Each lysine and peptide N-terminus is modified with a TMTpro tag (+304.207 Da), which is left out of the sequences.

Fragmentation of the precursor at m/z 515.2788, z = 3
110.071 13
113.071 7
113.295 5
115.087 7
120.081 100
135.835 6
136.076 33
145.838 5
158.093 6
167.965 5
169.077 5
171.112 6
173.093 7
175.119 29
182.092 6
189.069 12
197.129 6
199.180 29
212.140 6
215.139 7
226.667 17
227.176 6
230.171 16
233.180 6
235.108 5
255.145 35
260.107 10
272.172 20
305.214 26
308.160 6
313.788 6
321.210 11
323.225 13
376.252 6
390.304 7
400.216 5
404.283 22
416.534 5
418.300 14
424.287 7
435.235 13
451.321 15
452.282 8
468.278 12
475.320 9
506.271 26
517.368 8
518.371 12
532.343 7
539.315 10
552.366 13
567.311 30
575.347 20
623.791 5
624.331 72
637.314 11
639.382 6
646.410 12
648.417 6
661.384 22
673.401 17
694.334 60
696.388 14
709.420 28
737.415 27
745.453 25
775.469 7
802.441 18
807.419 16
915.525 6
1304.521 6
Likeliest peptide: FDGILGMAYPR
Conf.: almost certain
Modifications: only the fixed ones | Molecular formula: C65[13C]7H111N15[15N]2O18S | Theoretical neutral mass: 1542.8189 Da | Precursor error: -2.8 ppm | Explained intensity: 58% | Bonds covered: 10 of 10 | Protein match: Cathepsin D (CTSD, P07339) | Organism: Homo sapiens | Order not fixed by the main ion series: none
Fragment assignments: 175.12 y1; 272.17 y2; 435.24 y3; 506.27 y4; 637.31 y5; 694.33 y6; 807.42 y7; 452.28 b1; 567.31 b2; 624.33 b3; 737.42 b4; 158.09 y1-NH3; 255.15 y2-NH3; 424.29 a1; 539.32 a2; 709.42 a4; 171.11 int GI; 189.07 int GM; 199.18 int IL-CO; 227.18 int IL; 235.11 int AY; 260.11 int GMA; 120.08 imm(F); 136.08 imm(Y); 305.21 cleaved tag

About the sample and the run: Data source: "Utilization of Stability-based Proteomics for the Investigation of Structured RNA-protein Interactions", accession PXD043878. Organism of origin: Homo sapiens. Conditions of this sample: strain: LNCaP; material: nuclear lysate. Digestion enzyme: trypsin. Fragmentation by HCD; spectra measured on Orbitrap Exploris 480.